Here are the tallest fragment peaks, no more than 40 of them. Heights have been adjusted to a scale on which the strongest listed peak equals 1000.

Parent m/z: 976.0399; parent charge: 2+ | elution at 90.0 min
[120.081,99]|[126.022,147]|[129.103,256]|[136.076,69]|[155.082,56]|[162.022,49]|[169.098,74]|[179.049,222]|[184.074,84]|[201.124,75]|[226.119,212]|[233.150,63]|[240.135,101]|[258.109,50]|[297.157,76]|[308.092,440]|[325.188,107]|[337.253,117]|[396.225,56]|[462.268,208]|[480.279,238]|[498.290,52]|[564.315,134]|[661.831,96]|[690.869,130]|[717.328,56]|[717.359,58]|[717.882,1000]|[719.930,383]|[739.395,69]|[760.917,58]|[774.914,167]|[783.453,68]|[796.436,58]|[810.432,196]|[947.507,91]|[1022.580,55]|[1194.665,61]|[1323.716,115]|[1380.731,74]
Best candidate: PGYVRPLPAATAEGPAAVTL [99%]
Elemental formula: C89H143N23O26 | Monoisotopic mass: 1950.0575 Da | Intensity explained: 20% | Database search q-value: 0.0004 | Organism: Mus musculus | Neutral mass: 1950.065 Da | Order not fixed by the main ion series: P1-G2, Y3-L7, P8-A10, T11-A12, T19-L20
Peaks accounted for: 136.076 [immonium Y], 155.082 [b2], 233.150 [y2], 690.869 [b14++], 739.395 [b15++], 774.914 [b16++], 783.453 [b7], 810.432 [b17++], 1022.580 [b10], 1194.665 [b12], 1323.716 [b13], 1380.731 [b14]

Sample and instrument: The biological source of the sample is Mus musculus. Prep note: protease digestion skipped. Fragmented by HCD.